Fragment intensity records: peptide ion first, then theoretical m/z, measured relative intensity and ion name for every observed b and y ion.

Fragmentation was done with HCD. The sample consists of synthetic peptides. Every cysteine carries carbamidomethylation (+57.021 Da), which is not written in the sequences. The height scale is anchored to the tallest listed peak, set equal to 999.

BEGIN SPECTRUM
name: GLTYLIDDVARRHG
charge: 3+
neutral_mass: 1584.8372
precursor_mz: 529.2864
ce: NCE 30
|mass|Abundance|label|
|:---|:---|:---|
|576.318|999|y10++|
|708.373|909|y12++|
|657.849|739|y11++|
|519.776|579|y9++|
|171.113|200|b2|
|405.720|190|y7++|
|348.207|160|y6++|
|272.160|130|b3|
|463.234|110|y8++|
|213.098|30|y2|
|435.224|20|b4|
|548.308|10|b5|
END SPECTRUM

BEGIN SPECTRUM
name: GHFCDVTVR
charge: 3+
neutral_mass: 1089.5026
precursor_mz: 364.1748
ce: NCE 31
|mass|Abundance|label|
|:---|:---|:---|
|375.235|999|y3|
|195.088|480|b2|
|175.119|340|y1|
|617.214|250|b5|
|274.187|220|y2|
|342.156|210|b3|
|502.187|100|b4|
|474.303|80|y4|
|589.330|30|y5|
|188.121|20|y3++|
END SPECTRUM

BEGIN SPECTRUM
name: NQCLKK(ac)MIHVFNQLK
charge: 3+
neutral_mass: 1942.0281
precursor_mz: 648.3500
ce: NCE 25
|mass|Abundance|label|
|:---|:---|:---|
|647.842|999|b10++|
|850.971|819|y13++|
|598.307|380|b9++|
|842.427|340|b13++|
|650.366|270|y10++|
|748.435|260|y6|
|885.494|250|y7|
|243.109|230|b2|
|443.251|220|y7++|
|649.367|210|y5|
|770.955|200|y12++|
|898.969|200|b14++|
|714.413|170|y11++|
|778.397|150|b12++|
|147.113|140|y1|
|473.236|80|b7++|
|403.139|70|b3|
|499.793|70|y8++|
|502.298|70|y4|
|1058.549|70|b8|
|260.197|40|y2|
|529.778|40|b8++|
|565.313|30|y9++|
|721.376|30|b11++|
|814.424|30|b6|
|945.464|30|b7|
END SPECTRUM

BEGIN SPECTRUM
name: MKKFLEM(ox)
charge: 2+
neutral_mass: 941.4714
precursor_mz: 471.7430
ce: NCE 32
|mass|Abundance|label|
|:---|:---|:---|
|166.053|999|y1|
|683.343|410|y5|
|811.438|280|y6|
|777.433|110|b6|
|295.096|100|y2|
|260.143|80|b2|
|555.248|70|y4|
|408.180|60|y3|
|535.306|60|b4|
|648.390|60|b5|
|388.238|40|b3|
END SPECTRUM

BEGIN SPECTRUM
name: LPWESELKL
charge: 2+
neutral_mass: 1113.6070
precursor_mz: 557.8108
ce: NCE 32
|mass|Abundance|label|
|:---|:---|:---|
|501.269|999|y8++|
|904.477|380|y7|
|742.341|240|b6|
|260.197|230|y2|
|718.398|210|y6|
|1001.530|210|y8|
|132.102|200|y1|
|211.144|130|b2|
|589.356|110|y5|
|373.281|100|y3|
|855.425|50|b7|
|983.520|50|b8|
|492.263|40|b8++|
|526.266|40|b4|
|397.223|30|b3|
|502.324|20|y4|
|613.298|20|b5|
END SPECTRUM

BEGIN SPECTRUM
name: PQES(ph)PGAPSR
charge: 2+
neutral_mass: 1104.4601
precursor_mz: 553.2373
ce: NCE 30
|mass|Abundance|label|
|:---|:---|:---|
|584.315|999|y6|
|226.119|559|b2|
|359.204|420|y3|
|355.161|190|b3|
|880.356|190|y8|
|522.160|80|b4|
|175.119|70|y1|
|430.241|70|y4|
|487.262|70|y5|
|751.313|70|y7|
|1008.415|50|y9|
END SPECTRUM

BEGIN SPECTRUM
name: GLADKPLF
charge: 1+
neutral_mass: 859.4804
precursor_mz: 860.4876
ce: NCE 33
|mass|Abundance|label|
|:---|:---|:---|
|357.177|999|b4|
|171.113|919|b2|
|376.223|909|y3|
|242.150|609|b3|
|504.318|509|y4|
|695.409|370|b7|
|582.325|350|b6|
|485.272|310|b5|
|619.345|170|y5|
END SPECTRUM

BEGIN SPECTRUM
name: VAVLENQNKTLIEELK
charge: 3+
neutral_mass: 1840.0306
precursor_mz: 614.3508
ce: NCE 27
|mass|Abundance|label|
|:---|:---|:---|
|835.970|999|y14++|
|786.436|779|y13++|
|171.113|579|b2|
|871.488|569|y15++|
|845.498|450|y7|
|729.894|420|y12++|
|631.366|280|y5|
|665.372|270|y11++|
|518.282|240|y4|
|270.181|230|b3|
|744.450|230|y6|
|260.197|120|y2|
|147.113|110|y1|
|1087.636|110|y9|
|608.351|90|y10++|
|389.239|80|y3|
|498.777|70|b9++|
|544.322|60|y9++|
|383.265|50|b4|
|754.409|50|b7|
|549.301|40|b10++|
|1215.694|40|y10|
|512.308|30|b5|
|1458.780|30|y12|
|626.351|20|b6|
|316.187|10|y5++|
END SPECTRUM

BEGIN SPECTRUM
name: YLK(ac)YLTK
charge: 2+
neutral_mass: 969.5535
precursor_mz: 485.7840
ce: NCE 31
|mass|Abundance|label|
|:---|:---|:---|
|694.413|999|y5|
|447.260|539|b3|
|807.497|390|y6|
|524.308|350|y4|
|248.160|330|y2|
|361.245|220|y3|
|147.113|160|y1|
|277.155|160|b2|
|404.252|110|y6++|
|610.324|50|b4|
|347.710|40|y5++|
END SPECTRUM

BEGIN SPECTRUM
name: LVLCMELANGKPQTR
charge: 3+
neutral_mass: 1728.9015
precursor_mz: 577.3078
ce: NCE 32
|mass|Abundance|label|
|:---|:---|:---|
|759.382|999|y13++|
|501.278|979|y4|
|702.840|839|y12++|
|213.160|829|b2|
|622.824|699|y11++|
|871.474|360|y8|
|800.437|320|y7|
|557.304|250|y10++|
|686.394|230|y6|
|492.783|210|y9++|
|984.559|180|y9|
|436.241|120|y8++|
|1113.601|120|y10|
|1244.642|120|y11|
|808.916|110|y14++|
|175.119|70|y1|
|326.244|70|b3|
|629.373|60|y5|
|400.722|50|y7++|
|276.167|40|y2|
|251.143|20|y4++|
|404.225|20|y3|
|746.358|20|b6|
|343.701|10|y6++|
|486.274|10|b4|
END SPECTRUM

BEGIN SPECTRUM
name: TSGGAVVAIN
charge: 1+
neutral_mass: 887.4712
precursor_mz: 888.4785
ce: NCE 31
|mass|Abundance|label|
|:---|:---|:---|
|473.235|999|b6|
|374.167|629|b5|
|643.341|529|b8|
|572.304|410|b7|
|246.145|260|y2|
|756.425|100|b9|
|416.250|90|y4|
|133.061|80|y1|
END SPECTRUM